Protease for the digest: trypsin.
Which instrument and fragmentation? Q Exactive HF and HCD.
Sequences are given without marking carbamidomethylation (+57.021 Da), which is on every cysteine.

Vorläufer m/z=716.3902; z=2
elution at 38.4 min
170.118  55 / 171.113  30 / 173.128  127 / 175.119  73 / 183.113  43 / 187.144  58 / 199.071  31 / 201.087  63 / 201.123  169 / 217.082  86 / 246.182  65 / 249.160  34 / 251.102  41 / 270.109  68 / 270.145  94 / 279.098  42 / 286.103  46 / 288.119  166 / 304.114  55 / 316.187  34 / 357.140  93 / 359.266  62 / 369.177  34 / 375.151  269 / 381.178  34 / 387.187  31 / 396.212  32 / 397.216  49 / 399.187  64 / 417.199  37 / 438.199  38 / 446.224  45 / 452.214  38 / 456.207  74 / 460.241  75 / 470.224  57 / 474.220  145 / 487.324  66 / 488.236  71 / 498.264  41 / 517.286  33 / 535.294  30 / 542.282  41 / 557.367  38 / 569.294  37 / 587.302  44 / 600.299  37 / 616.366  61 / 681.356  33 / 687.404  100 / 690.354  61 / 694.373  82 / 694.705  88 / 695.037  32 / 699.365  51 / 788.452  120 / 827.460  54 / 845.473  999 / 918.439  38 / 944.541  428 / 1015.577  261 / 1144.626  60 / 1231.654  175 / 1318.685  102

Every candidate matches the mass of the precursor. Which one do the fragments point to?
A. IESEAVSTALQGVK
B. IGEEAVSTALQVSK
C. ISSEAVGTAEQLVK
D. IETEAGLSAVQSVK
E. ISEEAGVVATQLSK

Which one? C, ISSEAVGTAEQLVK. Matched b and y ions: 2 for A, 2 for B, 16 for C, 2 for D and 3 for E.

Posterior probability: 0.99
Fragment ions: 246.182 = y(2) | 359.266 = y(3) | 487.324 = y(4) | 616.366 = y(5) | 687.404 = y(6) | 788.452 = y(7) | 845.473 = y(8) | 944.541 = y(9) | 1015.577 = y(10) | 1144.626 = y(11) | 1231.654 = y(12) | 1318.685 = y(13) | 201.123 = b(2) | 417.199 = b(4) | 488.236 = b(5) | 587.302 = b(6) | 827.460 = y(8)-H2O | 183.113 = b(2)-H2O | 270.145 = b(3)-H2O | 399.187 = b(4)-H2O | 470.224 = b(5)-H2O | 569.294 = b(6)-H2O | 173.128 = a(2) | 460.241 = a(5) | 171.113 = AV internal | 199.071 = SE-H2O internal | 201.087 = EA internal | 217.082 = SE internal | 270.109 = SEA-H2O internal | 286.103 = SSE-H2O internal | 288.119 = SEA internal | 304.114 = SSE internal | 375.151 = SSEA internal | 387.187 = SEAV internal